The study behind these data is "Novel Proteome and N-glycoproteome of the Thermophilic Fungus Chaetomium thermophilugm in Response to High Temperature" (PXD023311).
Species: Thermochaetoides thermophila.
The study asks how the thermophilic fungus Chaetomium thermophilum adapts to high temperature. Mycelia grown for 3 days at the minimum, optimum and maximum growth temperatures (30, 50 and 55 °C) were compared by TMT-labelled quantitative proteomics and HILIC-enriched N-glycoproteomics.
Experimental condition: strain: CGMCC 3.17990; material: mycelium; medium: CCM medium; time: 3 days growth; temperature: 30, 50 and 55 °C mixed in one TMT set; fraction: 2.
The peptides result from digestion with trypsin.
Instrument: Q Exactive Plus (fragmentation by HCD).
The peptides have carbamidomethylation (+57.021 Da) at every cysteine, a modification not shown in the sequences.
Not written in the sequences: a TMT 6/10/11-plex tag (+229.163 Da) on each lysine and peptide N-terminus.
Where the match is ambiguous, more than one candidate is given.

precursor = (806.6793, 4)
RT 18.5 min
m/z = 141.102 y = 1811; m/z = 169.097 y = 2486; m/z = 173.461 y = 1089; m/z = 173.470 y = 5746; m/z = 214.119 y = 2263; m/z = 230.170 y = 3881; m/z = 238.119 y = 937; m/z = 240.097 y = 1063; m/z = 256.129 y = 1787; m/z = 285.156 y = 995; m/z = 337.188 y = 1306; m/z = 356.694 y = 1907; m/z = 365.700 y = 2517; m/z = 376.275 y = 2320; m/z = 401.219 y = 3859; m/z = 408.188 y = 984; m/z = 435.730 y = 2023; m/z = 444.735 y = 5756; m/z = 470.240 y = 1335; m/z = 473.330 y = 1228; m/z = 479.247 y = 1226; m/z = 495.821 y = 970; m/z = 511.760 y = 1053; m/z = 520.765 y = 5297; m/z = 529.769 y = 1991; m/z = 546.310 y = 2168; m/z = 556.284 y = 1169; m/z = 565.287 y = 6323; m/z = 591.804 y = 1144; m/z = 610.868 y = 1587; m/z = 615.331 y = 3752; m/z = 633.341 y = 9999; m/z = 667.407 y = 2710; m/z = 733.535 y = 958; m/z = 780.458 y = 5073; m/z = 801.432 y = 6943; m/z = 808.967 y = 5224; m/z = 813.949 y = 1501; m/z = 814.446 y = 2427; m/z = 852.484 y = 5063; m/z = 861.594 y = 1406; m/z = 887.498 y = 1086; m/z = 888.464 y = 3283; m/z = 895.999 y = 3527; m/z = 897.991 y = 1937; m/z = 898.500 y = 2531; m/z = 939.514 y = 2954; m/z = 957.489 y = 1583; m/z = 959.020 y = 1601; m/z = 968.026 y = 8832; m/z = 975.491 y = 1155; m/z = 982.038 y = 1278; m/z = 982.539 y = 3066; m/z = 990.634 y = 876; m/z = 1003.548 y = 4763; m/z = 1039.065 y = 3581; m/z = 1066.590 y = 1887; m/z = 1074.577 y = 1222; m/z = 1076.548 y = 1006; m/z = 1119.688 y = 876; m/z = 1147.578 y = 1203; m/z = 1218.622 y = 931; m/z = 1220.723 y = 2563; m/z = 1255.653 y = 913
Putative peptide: ASASSPASSTAAAGSSSGPELTEEQKK
Match confidence: almost certain, 99%
PTMs: only the fixed ones; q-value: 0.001; Taxon: Chaetomium thermophilum
Ions assigned:
* 141.10 = int(PA-CO)
* 169.10 = int(PA)
* 214.12 = int(AAA)
* 230.17 = tag ion
* 238.12 = int(SPA-H2O)
* 256.13 = int(SPA)
* 376.28 = y1
* 495.82 = y4^2+
* 546.31 = b4
* 610.87 = y6^2+
* 615.33 = b5-H2O
* 633.34 = b5
* 667.41 = y7^2+
* 733.54 = y2
* 780.46 = y9^2+
* 801.43 = b7
* 808.97 = y10^2+
* 852.48 = y11^2+
* 861.59 = y3
* 888.46 = b8
* 896.00 = y12^2+
* 939.51 = y13^2+
* 957.49 = b9-H2O
* 959.02 = y14-H2O^2+
* 968.03 = y14^2+
* 975.49 = b9
* 990.63 = y4
* 1003.55 = y15^2+
* 1039.07 = y16^2+
* 1074.58 = y17^2+
* 1076.55 = b10
* 1119.69 = y5
* 1147.58 = b11
* 1218.62 = b12
* 1220.72 = y6